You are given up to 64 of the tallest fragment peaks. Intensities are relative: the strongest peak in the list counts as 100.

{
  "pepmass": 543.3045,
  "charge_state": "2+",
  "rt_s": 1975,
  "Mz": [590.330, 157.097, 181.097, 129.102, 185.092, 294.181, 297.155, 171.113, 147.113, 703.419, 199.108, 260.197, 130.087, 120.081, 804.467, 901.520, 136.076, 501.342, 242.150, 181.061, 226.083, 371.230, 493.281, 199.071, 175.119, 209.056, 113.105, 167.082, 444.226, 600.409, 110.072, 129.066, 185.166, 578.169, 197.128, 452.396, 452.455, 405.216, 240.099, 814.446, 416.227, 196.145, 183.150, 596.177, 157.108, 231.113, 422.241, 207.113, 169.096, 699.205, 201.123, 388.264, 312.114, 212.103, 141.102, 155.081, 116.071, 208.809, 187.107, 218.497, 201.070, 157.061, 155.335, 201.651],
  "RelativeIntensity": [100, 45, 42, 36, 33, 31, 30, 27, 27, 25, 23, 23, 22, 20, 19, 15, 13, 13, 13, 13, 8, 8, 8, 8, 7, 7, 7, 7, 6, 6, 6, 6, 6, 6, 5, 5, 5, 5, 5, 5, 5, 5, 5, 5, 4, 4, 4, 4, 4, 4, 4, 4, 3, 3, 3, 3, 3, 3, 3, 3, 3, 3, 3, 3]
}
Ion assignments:
590.330 → y5
157.097 → a2
181.097 → int. PT-18
129.102 → y1-18
185.092 → b2
294.181 → y2
297.155 → int. PAQ
171.113 → int. PT-28
147.113 → y1
703.419 → y6
199.108 → int. PT
130.087 → y1-17
120.081 → immonium F
804.467 → y7
901.520 → y8
493.281 → y4
167.082 → b2-18
444.226 → int. PAQF
405.216 → y3-17
422.241 → y3
169.096 → int. PA
141.102 → int. PA-28
Peptide: PSPTLPAQFK, 99%
Mods: none
Elemental formula: C51H80N12O14
Precursor error: +2.5 ppm
Explained intensity: 68%
Taxon: Homo sapiens
Stretches of unproven order: P1-S2

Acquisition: The sample originates from Homo sapiens. Spectra were acquired by HCD fragmentation.